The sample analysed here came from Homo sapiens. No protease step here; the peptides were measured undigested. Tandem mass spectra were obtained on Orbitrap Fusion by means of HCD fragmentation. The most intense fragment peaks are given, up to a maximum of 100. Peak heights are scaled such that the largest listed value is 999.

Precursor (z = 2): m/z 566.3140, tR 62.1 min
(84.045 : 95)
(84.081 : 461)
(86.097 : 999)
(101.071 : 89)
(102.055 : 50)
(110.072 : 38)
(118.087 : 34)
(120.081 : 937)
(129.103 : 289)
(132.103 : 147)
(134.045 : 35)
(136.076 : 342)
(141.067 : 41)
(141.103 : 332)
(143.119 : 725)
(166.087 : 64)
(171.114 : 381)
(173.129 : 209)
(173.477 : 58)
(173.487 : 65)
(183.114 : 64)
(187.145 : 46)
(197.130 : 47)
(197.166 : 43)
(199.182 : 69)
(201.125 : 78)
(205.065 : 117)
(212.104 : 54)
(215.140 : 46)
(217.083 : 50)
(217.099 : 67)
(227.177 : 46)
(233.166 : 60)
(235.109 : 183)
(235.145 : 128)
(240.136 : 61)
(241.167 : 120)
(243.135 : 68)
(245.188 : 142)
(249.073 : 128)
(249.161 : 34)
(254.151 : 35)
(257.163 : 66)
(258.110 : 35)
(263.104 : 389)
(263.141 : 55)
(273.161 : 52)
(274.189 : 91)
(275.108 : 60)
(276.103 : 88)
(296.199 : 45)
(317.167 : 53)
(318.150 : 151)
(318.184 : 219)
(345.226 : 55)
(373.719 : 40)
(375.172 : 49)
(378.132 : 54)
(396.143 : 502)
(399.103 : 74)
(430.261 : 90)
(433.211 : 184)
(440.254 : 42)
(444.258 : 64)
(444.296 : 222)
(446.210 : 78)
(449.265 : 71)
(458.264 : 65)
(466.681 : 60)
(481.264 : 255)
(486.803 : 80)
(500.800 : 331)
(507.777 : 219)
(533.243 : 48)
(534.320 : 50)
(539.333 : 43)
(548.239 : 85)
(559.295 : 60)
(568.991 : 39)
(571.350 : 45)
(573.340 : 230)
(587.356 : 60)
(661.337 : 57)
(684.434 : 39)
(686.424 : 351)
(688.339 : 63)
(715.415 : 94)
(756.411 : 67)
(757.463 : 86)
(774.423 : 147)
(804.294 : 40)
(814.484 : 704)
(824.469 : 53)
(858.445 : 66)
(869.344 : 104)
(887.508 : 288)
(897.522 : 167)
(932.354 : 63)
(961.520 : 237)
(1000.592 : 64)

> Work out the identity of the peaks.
[(118.09, "y1"), (274.19, "y2"), (444.30, "y4"), (573.34, "y5"), (686.42, "y6"), (757.46, "y7"), (814.48, "y8"), (961.52, "y9"), (481.26, "y9++"), (171.11, "b2"), (318.15, "b3"), (375.17, "b4"), (446.21, "b5"), (559.30, "b6"), (688.34, "b7"), (858.45, "b9"), (507.78, "b10++"), (257.16, "y2-NH3"), (897.52, "y9-CH4SO"), (449.27, "y9-CH4SO++"), (254.15, "b3-CH4SO"), (143.12, "a2"), (534.32, "parent-CH4SO++"), (276.10, "internal M(ox)GA"), (84.05, "imm(E-H2O)"), (86.10, "imm(L/I)"), (102.06, "imm(E)")]

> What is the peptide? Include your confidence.
#1 AVM(ox)GALEGLRV - 99%

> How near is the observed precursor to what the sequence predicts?
Calculation gives m/z 566.3132, hence an error of +1.5 ppm.

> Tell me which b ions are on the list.
b2, b3, b4, b5, b6, b7, b9 and b10.

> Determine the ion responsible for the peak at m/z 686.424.
You are looking at y6 at m/z 686.424, which corresponds to the last 6 residues (LEGLRV), charge 1+.